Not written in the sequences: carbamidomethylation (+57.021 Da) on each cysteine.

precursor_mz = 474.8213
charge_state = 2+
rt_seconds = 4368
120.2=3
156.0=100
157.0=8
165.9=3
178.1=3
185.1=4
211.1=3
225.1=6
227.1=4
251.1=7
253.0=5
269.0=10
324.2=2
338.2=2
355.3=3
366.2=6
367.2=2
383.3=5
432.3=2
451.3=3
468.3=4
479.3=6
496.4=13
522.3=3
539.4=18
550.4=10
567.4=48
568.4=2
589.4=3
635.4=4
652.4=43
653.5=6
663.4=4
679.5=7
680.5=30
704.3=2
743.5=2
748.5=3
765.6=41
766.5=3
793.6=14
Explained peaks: 156.0: y1 +H, 269.0: y2 +L, 227.1: y4²⁺ +AI, 679.5: y6 +LL, 383.3: b3 +RLL, 496.4: b4 +L, 567.4: b5 +A, 680.5: b6 +I, 793.6: b7 +L, 251.1: y2-H2O, 253.0: b2-NH3, 366.2: b3-NH3, 479.3: b4-NH3, 550.4: b5-NH3, 663.4: b6-NH3, 355.3: a3, 539.4: a5, 367.2: b3-NH3 iso1, 568.4: b5 iso1
Peptide: RLLLAILH (99%)
Formula: C45H81N13O9
Theoretical neutral mass: 947.6280 Da
Precursor error: +0.0 ppm
Backbone bonds with an ion: 6 of 7
Protein match: Annexin (anxa13, Q6PHG3)
Protein positions: 309-316
Organism: Danio rerio

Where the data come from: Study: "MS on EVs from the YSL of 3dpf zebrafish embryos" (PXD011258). Sample organism: Danio rerio. The peptides come from proteins digested with trypsin. Data were collected with HCD fragmentation on LTQ Orbitrap. Low-resolution MS/MS; allow 0.5 m/z on fragment masses.